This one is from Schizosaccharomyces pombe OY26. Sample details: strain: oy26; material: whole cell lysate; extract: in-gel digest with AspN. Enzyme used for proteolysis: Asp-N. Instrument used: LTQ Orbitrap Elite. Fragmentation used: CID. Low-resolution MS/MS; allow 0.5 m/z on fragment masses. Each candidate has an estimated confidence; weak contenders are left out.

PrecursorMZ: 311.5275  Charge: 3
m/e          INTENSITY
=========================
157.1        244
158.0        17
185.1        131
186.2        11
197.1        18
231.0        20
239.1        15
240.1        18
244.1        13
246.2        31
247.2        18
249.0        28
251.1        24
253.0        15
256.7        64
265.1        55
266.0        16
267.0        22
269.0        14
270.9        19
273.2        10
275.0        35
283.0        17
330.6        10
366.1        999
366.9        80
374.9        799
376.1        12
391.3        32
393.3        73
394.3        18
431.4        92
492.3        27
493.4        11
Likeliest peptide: AIQKVFAR (prob. 99%)
Monoisotopic mass: 931.5603 Da
Mass error: +0.4 ppm
Source protein: Enolase 1-1 (eno101, P40370)
Observed mass: 931.561 Da
Stretches of unproven order: Q3-K4, A7-R8
Peak assignments: 157.1 -> a2 or y1-18, 185.1 -> b2, 246.2 -> y2, 374.9 -> y6^2, 393.3 -> y3, 394.3 -> y3 13C, 431.4 -> y7^2, 492.3 -> y4, 493.4 -> y4 13C